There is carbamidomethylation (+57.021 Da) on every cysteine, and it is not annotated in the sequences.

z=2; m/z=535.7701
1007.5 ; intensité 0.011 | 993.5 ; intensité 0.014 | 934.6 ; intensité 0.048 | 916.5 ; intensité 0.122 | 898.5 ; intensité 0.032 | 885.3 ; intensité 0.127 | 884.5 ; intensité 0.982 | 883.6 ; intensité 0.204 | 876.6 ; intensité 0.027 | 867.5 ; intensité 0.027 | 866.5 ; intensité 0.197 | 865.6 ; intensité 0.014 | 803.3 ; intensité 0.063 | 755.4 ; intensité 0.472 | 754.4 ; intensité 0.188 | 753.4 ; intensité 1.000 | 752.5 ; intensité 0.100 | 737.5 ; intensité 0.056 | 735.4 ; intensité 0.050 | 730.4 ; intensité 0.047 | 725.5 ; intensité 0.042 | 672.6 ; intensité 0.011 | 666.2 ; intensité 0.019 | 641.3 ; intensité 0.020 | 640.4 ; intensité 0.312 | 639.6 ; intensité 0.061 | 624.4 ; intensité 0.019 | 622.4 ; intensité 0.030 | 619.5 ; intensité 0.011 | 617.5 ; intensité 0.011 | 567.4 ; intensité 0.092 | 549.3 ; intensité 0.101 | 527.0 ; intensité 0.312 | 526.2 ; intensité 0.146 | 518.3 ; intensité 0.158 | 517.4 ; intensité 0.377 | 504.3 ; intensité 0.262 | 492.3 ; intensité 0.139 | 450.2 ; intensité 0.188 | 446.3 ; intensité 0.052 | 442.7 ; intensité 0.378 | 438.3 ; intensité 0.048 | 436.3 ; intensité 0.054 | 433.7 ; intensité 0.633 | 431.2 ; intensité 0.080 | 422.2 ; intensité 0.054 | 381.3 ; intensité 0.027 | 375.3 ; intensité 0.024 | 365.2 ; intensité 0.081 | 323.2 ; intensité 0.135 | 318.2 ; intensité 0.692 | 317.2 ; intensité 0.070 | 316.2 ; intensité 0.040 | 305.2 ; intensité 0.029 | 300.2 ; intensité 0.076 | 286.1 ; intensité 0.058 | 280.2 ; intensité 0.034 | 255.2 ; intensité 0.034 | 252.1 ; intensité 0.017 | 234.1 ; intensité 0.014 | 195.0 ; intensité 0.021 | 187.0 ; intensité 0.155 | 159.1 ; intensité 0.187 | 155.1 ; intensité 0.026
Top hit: SVEDK(+8.01)GEYK(+8.01) [0.99]
Precursor mass error: -0.6 ppm
Intensity explained: 75%
Backbone bonds with an ion: 8 of 8
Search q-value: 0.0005
From protein: Thioredoxin reductase (trxB, P66010)
Measured neutral mass: 1069.526 Da
Order taken from the database: none
Peak labels: 753.4 = b7, 884.5 = y7, 318.2 = y2, 433.7 = y7-H2O 2+, 755.4 = y6, 442.7 = y7 2+, 527.0 = p-H2O 2+, 640.4 = y5, 504.3 = y4, 866.5 = y7-H2O, 754.4 = b7 isotope, 159.1 = a2, 187.0 = b2, 492.3 = y8 2+, 885.3 = y7 isotope, 916.5 = b8, 549.3 = b5-H2O, 567.4 = b5, 431.2 = b4, 300.2 = y2-H2O, 737.5 = y6-H2O, 735.4 = b7-H2O, 725.5 = a7, 316.2 = b3, 898.5 = b8-H2O, 622.4 = y5-H2O, 155.1 = y1, 641.3 = y5 isotope, 624.4 = b6

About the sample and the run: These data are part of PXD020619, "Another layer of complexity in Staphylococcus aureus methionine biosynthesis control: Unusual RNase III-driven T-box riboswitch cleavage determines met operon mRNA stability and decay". Source species: Staphylococcus aureus subsp. aureus str. Newman. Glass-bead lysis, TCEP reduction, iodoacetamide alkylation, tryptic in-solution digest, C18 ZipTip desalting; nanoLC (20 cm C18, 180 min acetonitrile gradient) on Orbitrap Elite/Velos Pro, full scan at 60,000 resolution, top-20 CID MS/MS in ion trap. Conditions of this sample: strain: Newman; material: cells; medium: chemically defined medium without methionine; treatment: methionine addition after methionine deprivation; dose: 10 mM methionine. For digestion, trypsin was used. The fragment scans are low resolution (about ±0.5 m/z).